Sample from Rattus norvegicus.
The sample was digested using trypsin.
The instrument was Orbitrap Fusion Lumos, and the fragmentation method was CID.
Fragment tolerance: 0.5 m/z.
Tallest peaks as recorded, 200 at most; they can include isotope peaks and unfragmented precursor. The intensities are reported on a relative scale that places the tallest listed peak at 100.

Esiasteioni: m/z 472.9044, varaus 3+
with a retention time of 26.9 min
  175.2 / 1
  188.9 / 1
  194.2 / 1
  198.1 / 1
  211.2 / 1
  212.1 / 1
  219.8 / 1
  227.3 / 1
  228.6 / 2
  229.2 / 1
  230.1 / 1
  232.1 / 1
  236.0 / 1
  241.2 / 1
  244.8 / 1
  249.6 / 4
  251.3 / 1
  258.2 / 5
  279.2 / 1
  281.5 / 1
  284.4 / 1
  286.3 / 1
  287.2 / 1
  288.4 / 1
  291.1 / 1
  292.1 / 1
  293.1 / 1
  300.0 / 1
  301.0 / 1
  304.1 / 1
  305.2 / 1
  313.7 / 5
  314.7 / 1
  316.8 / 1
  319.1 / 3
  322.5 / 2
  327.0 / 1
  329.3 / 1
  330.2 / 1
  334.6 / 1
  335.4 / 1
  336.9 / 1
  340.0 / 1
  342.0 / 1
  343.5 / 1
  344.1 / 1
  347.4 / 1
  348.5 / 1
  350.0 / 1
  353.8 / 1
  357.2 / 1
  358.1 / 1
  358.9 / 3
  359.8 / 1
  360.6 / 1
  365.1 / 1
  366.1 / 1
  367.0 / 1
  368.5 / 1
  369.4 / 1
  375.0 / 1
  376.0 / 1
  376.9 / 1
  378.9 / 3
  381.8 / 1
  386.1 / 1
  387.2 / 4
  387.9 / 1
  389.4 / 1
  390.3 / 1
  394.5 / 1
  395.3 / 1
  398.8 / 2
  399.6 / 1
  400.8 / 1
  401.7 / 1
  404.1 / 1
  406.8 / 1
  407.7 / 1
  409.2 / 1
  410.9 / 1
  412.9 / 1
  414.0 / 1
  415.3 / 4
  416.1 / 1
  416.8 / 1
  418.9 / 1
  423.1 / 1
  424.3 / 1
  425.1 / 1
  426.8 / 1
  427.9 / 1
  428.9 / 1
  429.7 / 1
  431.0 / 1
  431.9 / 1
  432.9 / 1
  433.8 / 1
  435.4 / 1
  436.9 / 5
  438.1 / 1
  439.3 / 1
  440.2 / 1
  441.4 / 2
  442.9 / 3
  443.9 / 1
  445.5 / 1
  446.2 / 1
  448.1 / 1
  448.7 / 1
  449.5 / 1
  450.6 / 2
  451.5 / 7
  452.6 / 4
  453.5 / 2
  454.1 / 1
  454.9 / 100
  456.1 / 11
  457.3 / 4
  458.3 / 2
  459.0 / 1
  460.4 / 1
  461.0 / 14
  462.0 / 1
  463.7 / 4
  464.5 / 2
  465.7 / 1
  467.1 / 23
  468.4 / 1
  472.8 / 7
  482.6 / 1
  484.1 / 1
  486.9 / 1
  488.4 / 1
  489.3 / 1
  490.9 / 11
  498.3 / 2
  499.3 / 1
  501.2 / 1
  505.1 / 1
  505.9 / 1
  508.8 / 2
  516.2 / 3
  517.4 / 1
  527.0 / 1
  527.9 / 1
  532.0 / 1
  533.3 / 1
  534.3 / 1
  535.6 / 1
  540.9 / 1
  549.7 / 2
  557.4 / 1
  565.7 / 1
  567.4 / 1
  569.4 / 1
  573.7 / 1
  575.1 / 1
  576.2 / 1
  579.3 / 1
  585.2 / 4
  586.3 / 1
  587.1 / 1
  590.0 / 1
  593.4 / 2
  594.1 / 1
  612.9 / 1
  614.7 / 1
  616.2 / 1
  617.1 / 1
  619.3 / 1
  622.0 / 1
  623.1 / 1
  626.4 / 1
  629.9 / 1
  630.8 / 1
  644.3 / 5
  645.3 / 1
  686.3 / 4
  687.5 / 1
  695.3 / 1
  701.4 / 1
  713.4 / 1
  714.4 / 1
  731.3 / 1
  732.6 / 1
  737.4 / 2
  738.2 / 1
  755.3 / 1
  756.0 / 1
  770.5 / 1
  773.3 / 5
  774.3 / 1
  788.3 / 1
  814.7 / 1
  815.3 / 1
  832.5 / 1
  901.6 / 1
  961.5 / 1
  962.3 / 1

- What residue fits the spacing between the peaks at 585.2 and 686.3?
  Difference 101.1, in line with threonine (T) (residue mass 101.0).

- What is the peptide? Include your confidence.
  [TMT6plex]-GQTQSTEHSGR (99%)

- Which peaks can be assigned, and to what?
  319.1: y3; 415.3: b2; 416.1: b2 isotope; 467.1: p-H2O+++; 498.3: b3-H2O; 499.3: b3-H2O isotope; 516.2: b3; 517.4: b3 isotope; 585.2: y5; 586.3: y5 isotope; 644.3: b4; 645.3: b4 isotope; 686.3: y6; 687.5: y6 isotope; 773.3: y7; 774.3: y7 isotope

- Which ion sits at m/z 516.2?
  m/z 516.2: b3, the first 3 residues (GQT), charge 1+.